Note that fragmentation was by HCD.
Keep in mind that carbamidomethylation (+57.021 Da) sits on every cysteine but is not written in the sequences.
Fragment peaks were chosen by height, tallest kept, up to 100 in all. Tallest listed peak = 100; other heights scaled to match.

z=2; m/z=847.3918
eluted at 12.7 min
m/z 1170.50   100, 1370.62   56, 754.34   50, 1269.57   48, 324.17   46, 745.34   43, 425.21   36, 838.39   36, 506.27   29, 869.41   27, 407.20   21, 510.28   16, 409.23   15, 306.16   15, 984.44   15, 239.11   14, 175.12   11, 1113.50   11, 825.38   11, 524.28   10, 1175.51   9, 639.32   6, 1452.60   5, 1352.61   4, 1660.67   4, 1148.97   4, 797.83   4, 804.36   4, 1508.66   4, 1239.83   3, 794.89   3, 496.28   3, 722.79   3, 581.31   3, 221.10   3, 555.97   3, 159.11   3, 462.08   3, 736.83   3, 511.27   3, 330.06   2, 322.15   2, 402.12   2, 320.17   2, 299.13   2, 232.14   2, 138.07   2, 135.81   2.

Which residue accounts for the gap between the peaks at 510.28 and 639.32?
gap=129.04; residue=glutamate (E); residue mass=129.04

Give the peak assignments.
175.12 -> y(1) +R, 409.23 -> y(3) +PH, 510.28 -> y(4) +T, 639.32 -> y(5) +E, 869.41 -> y(7) +TE, 984.44 -> y(8) +D, 1170.50 -> y(10) +GE, 1269.57 -> y(11) +V, 1370.62 -> y(12) +T, 754.34 -> y(13)(2+) +H, 324.17 -> b(3) +SVH, 425.21 -> b(4) +T, 524.28 -> b(5) +V, 825.38 -> b(8) +GED, 1352.61 -> y(12)-H2O, 745.34 -> y(13)-H2O(2+), 306.16 -> b(3)-H2O, 407.20 -> b(4)-H2O, 506.27 -> b(5)-H2O, 159.11 -> a(2), 496.28 -> a(5), 838.39 -> precursor-H2O(2+), 221.10 -> internal HT-H2O, 239.11 -> internal HT

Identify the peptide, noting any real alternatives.
SVHTVGEDTEETPHR
Certainty: 99%

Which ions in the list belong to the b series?
b3, b4, b5 and b8.

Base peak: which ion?
For m/z 1170.50, the assignment is y(10): the last 10 residues (GEDTEETPHR), charge 1+.